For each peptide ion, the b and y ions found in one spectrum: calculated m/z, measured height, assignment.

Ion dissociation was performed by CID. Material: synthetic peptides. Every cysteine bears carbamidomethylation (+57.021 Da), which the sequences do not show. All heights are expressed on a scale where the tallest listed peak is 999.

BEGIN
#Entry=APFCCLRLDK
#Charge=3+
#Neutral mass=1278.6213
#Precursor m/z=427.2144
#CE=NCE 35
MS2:
[147.113,23] [y(1)]
[169.097,67] [b(2)]
[188.116,1] [y(3)++]
[262.140,2] [y(2)]
[266.166,4] [y(4)++]
[316.166,14] [b(3)]
[322.708,3] [y(5)++]
[375.224,4] [y(3)]
[402.723,25] [y(6)++]
[453.210,4] [b(7)++]
[476.196,6] [b(4)]
[482.739,142] [y(7)++]
[509.752,1] [b(8)++]
[531.325,4] [y(4)]
[556.273,999] [y(8)++]
[567.265,177] [b(9)++]
[604.799,363] [y(9)++]
[636.227,3] [b(5)]
[644.409,2] [y(5)]
[749.311,2] [b(6)]
[804.440,4] [y(6)]
[905.412,1] [b(7)]
END

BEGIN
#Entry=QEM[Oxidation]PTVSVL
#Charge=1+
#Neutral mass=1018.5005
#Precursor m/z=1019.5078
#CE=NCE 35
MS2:
[318.202,3] [y(3)]
[405.144,96] [b(3)]
[417.271,24] [y(4)]
[502.197,10] [b(4)]
[518.318,5] [y(5)]
[603.244,102] [b(5)]
[615.371,619] [y(6)]
[702.313,702] [b(6)]
[762.407,267] [y(7)]
[789.345,291] [b(7)]
[888.413,999] [b(8)]
[891.449,6] [y(8)]
END

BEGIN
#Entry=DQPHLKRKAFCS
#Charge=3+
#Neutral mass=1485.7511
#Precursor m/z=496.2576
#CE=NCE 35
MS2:
[244.093,60] [b(2)]
[266.081,4] [y(2)]
[296.148,1] [b(5)++]
[341.146,1] [b(3)]
[384.695,3] [y(6)++]
[413.149,3] [y(3)]
[448.742,8] [y(7)++]
[478.204,5] [b(4)]
[502.293,1] [b(8)++]
[505.284,10] [y(8)++]
[537.812,2] [b(9)++]
[573.814,17] [y(9)++]
[591.289,8] [b(5)]
[611.346,10] [b(10)++]
[612.281,2] [y(5)]
[622.340,999] [y(10)++]
[686.369,1] [y(11)++]
[691.362,29] [b(11)++]
[719.383,1] [b(6)]
[768.382,2] [y(6)]
[875.485,1] [b(7)]
[896.477,1] [y(7)]
[1009.561,3] [y(8)]
[1146.620,1] [y(9)]
END

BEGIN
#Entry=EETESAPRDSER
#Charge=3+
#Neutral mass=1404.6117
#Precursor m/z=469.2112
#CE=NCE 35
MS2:
[175.119,8] [y(1)]
[196.100,1] [y(3)++]
[259.092,10] [b(2)]
[304.162,11] [y(2)]
[331.664,5] [y(5)++]
[360.140,5] [b(3)]
[380.191,264] [y(6)++]
[391.194,40] [y(3)]
[415.709,320] [y(7)++]
[450.707,104] [b(8)++]
[459.225,999] [y(8)++]
[489.183,1] [b(4)]
[506.221,15] [y(4)]
[508.220,7] [b(9)++]
[523.747,262] [y(9)++]
[551.736,16] [b(10)++]
[574.271,337] [y(10)++]
[616.257,10] [b(11)++]
[638.792,25] [y(11)++]
[647.252,7] [b(6)]
[662.322,4] [y(5)]
[1046.486,1] [y(9)]
END

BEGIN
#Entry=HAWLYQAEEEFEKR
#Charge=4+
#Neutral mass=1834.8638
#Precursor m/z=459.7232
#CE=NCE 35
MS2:
[152.111,1] [y(2)++]
[175.119,8] [y(1)]
[198.095,10] [b(3)++]
[209.103,12] [b(2)]
[236.794,2] [y(5)+++]
[254.637,6] [b(4)++]
[290.166,5] [y(4)++]
[303.214,12] [y(2)]
[336.169,229] [b(5)++]
[346.501,70] [y(8)+++]
[354.687,47] [y(5)++]
[389.188,165] [y(9)+++]
[395.183,66] [b(3)]
[400.198,219] [b(6)++]
[419.209,27] [y(6)++]
[432.257,24] [y(3)]
[443.542,102] [y(10)+++]
[481.237,6] [y(11)+++]
[483.730,132] [y(7)++]
[500.238,11] [b(8)++]
[508.267,479] [b(4)]
[519.249,999] [y(8)++]
[554.591,4] [b(13)+++]
[564.759,5] [b(9)++]
[579.325,4] [y(4)]
[583.278,571] [y(9)++]
[629.280,2] [b(10)++]
[664.810,41] [y(10)++]
[671.330,136] [b(5)]
[708.367,42] [y(5)]
[721.352,19] [y(11)++]
[767.336,2] [b(12)++]
[799.389,24] [b(6)]
[814.391,1] [y(12)++]
[831.383,1] [b(13)++]
[837.410,1] [y(6)]
[870.426,1] [b(7)]
[1328.612,1] [y(10)]
END

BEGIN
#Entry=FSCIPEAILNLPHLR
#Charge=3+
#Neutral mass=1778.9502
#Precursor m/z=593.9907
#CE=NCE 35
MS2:
[175.119,16] [y(1)]
[213.135,12] [y(3)++]
[235.108,64] [b(2)]
[261.661,32] [y(4)++]
[288.203,18] [y(2)]
[318.203,2] [y(5)++]
[375.224,16] [y(6)++]
[395.138,120] [b(3)]
[425.262,36] [y(3)]
[488.309,57] [y(8)++]
[508.222,155] [b(4)]
[522.315,191] [y(4)]
[588.348,152] [y(10)++]
[605.275,5] [b(5)]
[635.399,17] [y(5)]
[636.875,999] [y(11)++]
[693.417,163] [y(12)++]
[746.884,26] [b(13)++]
[749.442,107] [y(6)]
[773.432,390] [y(13)++]
[803.427,19] [b(14)++]
[805.355,176] [b(7)]
[816.948,79] [y(14)++]
[862.526,46] [y(7)]
[918.439,55] [b(8)]
[975.610,10] [y(8)]
[1031.523,16] [b(9)]
[1046.647,2] [y(9)]
[1145.566,12] [b(10)]
[1272.742,7] [y(11)]
[1385.826,1] [y(12)]
END

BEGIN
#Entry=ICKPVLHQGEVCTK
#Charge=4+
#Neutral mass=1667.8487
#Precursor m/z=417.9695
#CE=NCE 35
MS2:
[147.113,42] [y(1)]
[201.612,43] [b(3)++]
[204.599,27] [y(3)++]
[248.160,131] [y(2)]
[250.138,2] [b(4)++]
[254.133,83] [y(4)++]
[274.122,246] [b(2)]
[283.499,41] [b(7)+++]
[299.673,61] [b(5)++]
[318.655,18] [y(5)++]
[320.152,17] [y(8)+++]
[326.185,253] [b(8)+++]
[345.192,194] [b(9)+++]
[347.165,31] [y(6)++]
[356.215,16] [b(6)++]
[388.206,866] [b(10)+++]
[390.869,117] [y(10)+++]
[402.217,999] [b(3)]
[408.191,835] [y(3)]
[411.195,285] [y(7)++]
[424.744,310] [b(7)++]
[465.919,342] [y(12)+++]
[474.572,4] [b(12)+++]
[479.724,120] [y(8)++]
[499.270,37] [b(4)]
[507.260,630] [y(4)]
[508.255,219] [b(13)+++]
[517.284,92] [b(9)++]
[536.266,424] [y(9)++]
[581.805,901] [b(10)++]
[585.800,96] [y(10)++]
[598.338,46] [b(5)]
[631.340,220] [b(11)++]
[634.327,651] [y(11)++]
[636.302,167] [y(5)]
[693.324,346] [y(6)]
[698.374,13] [y(12)++]
[711.355,51] [b(12)++]
[711.422,51] [b(6)]
[821.382,91] [y(7)]
[848.481,4] [b(7)]
[958.441,4] [y(8)]
[1033.561,2] [b(9)]
[1071.525,1] [y(9)]
[1170.594,1] [y(10)]
[1261.672,1] [b(11)]
[1267.646,1] [y(11)]
END

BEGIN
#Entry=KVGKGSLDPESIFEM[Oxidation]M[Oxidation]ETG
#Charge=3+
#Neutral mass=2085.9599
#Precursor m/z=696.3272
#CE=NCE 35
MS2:
[228.171,15] [b(2)]
[279.174,2] [b(6)++]
[285.192,8] [b(3)]
[306.130,9] [y(3)]
[335.716,36] [b(7)++]
[393.229,334] [b(8)++]
[413.287,17] [b(4)]
[441.756,14] [b(9)++]
[453.165,34] [y(4)]
[470.309,23] [b(5)]
[506.277,148] [b(10)++]
[549.793,123] [b(11)++]
[557.341,11] [b(6)]
[600.200,96] [y(5)]
[606.335,498] [b(12)++]
[670.425,69] [b(7)]
[679.869,413] [b(13)++]
[729.243,87] [y(6)]
[744.391,285] [b(14)++]
[785.452,233] [b(8)]
[817.908,311] [b(15)++]
[876.311,233] [y(7)]
[882.504,37] [b(9)]
[891.426,219] [b(16)++]
[930.406,57] [y(17)++]
[955.947,999] [b(17)++]
[989.395,49] [y(8)]
[1006.471,44] [b(18)++]
[1011.547,25] [b(10)]
[1076.427,48] [y(9)]
[1098.579,18] [b(11)]
[1205.470,4] [y(10)]
[1211.663,5] [b(12)]
[1302.523,94] [y(11)]
[1358.731,2] [b(13)]
[1417.550,12] [y(12)]
END

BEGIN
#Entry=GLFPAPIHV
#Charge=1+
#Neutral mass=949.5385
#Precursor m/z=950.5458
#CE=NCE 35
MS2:
[318.181,2] [b(3)]
[368.229,14] [y(3)]
[415.234,13] [b(4)]
[465.282,561] [y(4)]
[486.271,28] [b(5)]
[536.319,51] [y(5)]
[583.324,24] [b(6)]
[633.372,999] [y(6)]
[696.408,197] [b(7)]
[780.440,317] [y(7)]
[833.467,555] [b(8)]
[893.524,12] [y(8)]
END